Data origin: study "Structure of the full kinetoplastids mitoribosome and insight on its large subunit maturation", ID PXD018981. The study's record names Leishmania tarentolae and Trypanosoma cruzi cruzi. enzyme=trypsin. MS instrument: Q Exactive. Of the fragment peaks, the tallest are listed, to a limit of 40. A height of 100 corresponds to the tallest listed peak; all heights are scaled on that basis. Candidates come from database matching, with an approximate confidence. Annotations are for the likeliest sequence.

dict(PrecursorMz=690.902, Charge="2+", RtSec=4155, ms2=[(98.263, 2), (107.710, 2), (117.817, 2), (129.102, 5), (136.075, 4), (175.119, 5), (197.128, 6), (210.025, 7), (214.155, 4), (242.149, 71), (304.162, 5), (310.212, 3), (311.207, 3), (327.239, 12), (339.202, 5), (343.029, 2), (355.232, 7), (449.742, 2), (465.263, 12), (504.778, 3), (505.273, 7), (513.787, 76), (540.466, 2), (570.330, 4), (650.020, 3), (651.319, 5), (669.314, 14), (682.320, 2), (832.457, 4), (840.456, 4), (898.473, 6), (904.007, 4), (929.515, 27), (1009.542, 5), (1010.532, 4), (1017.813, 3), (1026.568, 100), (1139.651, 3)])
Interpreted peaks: y7 832.457; y8 929.515; y8^2 465.263; y9 1026.568; y9^2 513.787; y10 1139.651; y10^2 570.330; b3 242.149; b4 355.232; y1-18 129.102; y9-17 1009.542; y9-18^2 504.778; y9-17^2 505.273; a3 214.155; a4 327.239
Best hit: AGLLPPSLRQNSK 90%
Chemical formula: C60H105N19O18 | Matched intensity: 78% | Bonds covered: 4 of 12 | Precursor neutral mass: 1379.789 Da